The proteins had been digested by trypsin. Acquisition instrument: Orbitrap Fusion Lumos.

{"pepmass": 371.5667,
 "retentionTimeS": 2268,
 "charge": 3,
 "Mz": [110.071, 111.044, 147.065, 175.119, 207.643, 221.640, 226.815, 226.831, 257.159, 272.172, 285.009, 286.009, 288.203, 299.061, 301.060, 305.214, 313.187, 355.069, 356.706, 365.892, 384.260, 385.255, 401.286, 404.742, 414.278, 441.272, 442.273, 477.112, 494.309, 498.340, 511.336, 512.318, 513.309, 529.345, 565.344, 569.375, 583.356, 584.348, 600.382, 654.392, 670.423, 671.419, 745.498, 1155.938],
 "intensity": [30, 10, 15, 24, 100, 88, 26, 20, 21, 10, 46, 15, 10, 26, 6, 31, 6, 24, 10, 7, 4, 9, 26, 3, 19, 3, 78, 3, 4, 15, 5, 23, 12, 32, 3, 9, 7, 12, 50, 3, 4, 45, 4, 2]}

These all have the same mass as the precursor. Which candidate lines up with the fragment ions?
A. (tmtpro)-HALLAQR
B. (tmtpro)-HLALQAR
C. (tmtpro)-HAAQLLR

Choose C, (tmtpro)-HAAQLLR.

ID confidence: 0.99
Fragment annotation: 110.071 = immonium H | 175.119 = y1 | 221.640 = b1²⁺ | 257.159 = b2²⁺ | 288.203 = y2 | 305.214 = cleaved tag | 313.187 = internal AQL | 356.706 = b4²⁺ | 365.892 = prec-NH3³⁺ | 384.260 = y3-NH3 | 401.286 = y3 | 414.278 = a1 | 442.273 = b1 | 511.336 = y4-H2O | 512.318 = y4-NH3 | 513.309 = b2 | 529.345 = y4 | 583.356 = y5-NH3 | 584.348 = b3 | 600.382 = y5 | 654.392 = y6-NH3 | 671.419 = y6